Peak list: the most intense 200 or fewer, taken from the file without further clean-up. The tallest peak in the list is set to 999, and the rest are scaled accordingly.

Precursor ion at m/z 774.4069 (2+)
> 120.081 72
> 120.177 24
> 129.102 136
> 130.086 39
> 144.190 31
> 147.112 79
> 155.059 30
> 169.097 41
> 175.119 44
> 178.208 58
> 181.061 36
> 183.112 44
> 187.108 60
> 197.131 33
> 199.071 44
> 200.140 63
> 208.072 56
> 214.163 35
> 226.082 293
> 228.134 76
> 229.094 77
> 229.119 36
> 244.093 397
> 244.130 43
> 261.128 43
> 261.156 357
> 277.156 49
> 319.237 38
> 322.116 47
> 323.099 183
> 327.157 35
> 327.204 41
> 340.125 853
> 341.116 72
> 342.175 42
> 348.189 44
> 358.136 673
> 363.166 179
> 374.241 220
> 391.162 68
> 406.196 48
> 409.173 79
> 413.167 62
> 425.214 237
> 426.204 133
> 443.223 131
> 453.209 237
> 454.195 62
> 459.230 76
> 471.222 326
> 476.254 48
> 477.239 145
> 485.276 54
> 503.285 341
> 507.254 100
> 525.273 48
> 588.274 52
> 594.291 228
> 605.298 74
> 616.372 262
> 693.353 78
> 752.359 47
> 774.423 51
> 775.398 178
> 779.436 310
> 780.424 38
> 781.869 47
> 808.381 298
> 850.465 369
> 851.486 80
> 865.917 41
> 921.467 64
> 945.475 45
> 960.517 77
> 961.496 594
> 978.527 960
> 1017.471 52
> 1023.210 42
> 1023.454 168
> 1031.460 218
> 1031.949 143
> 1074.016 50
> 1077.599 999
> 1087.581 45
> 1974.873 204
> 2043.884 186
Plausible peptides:
1) ENNLVQAYIELNK: 99%
Modified residues: none
Chemical formula: C68H110N18O23
Mass error: +0.1 ppm
Intensity explained: 67%
Backbone bonds with an ion: 11 of 12
Stretches of unproven order: E1-N2
Identified fragments: 129.102 (y1-H2O), 130.086 (y1-NH3), 147.112 (y1), 200.140 (int. NL-CO), 226.082 (b2-H2O), 228.134 (int. NL), 229.094 (int. NN), 244.093 (b2), 244.130 (y2-NH3), 261.156 (y2), 277.156 (int. YI), 327.204 (int. NLV), 340.125 (b3-H2O), 342.175 (int. NNL), 358.136 (b3), 363.166 (int. QAY), 374.241 (y3), 406.196 (int. YIE), 443.223 (a4), 453.209 (b4-H2O), 454.195 (b4-NH3), 471.222 (b4), 476.254 (int. QAYI), 477.239 (int. AYIE), 485.276 (y4-H2O), 503.285 (y4), 616.372 (y5), 752.359 (b7-NH3), 779.436 (y6), 850.465 (y7), 960.517 (y8-H2O), 961.496 (y8-NH3), 978.527 (y8), 1077.599 (y9)

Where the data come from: Species in the dataset: Spodoptera frugiperda and Trichoplusia ni. Proteins were proteolysed with trypsin. These are deconvoluted peaks, so an ion of higher charge, the precursor included, can appear at its 1+ m/z.